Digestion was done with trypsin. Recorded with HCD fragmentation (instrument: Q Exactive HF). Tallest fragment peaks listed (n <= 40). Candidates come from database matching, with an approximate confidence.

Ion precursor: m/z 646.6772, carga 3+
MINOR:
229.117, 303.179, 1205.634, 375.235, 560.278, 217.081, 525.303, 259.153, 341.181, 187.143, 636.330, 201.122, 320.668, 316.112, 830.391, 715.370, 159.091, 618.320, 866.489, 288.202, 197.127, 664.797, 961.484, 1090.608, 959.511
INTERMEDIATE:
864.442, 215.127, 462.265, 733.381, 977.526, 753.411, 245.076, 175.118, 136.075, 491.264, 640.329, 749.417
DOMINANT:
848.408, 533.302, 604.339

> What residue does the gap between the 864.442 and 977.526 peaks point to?
For a gap of 113.084, the match is leucine or isoleucine (L/I), with residue mass 113.084.

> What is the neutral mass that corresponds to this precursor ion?
From (m/z − 1.00728) × 3 we get 1937.010 Da.

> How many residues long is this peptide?
18 residues in total.

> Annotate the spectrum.
y_1+ +R (175.118) | y_2+ +I (288.202) | y_3+ +S (375.235) | y_4+ +S (462.265) | y_5+ +A (533.302) | y_6+ +A (604.339) | y_7+ +E (733.381) | y_8+ +D (848.408) | y_9+ +I (961.484) | b_6+ (636.330) | b_7+ +I (749.417) | b_8+ +D (864.442) | b_9+ +L (977.526) | b_10+ +I (1090.608) | b_11+ +D (1205.634) | y_7-H2O+ (715.370) | y_8-H2O+ (830.391) | b_6-H2O+ (618.320) | b_9-H2O+ (959.511) | a_2+ (197.127) | int(SI) (201.122) | int(DE-CO) (217.081) | int(ID) (229.117) | int(DE) (245.076) | int(DEA) (316.112) | int(PDK) (341.181) | int(PDKAI) (525.303) | int(PDKAID) (640.329)

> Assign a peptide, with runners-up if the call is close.
[-17.0265]-QLPDKAIDLIDEAASSIR
Estimated confidence: 99%

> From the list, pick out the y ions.
y1, y2, y3, y4, y5, y6, y7, y8 and y9.

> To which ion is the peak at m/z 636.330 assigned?
It is b_6+ at m/z 636.330: the first 6 residues (QLPDKA), charge 1+.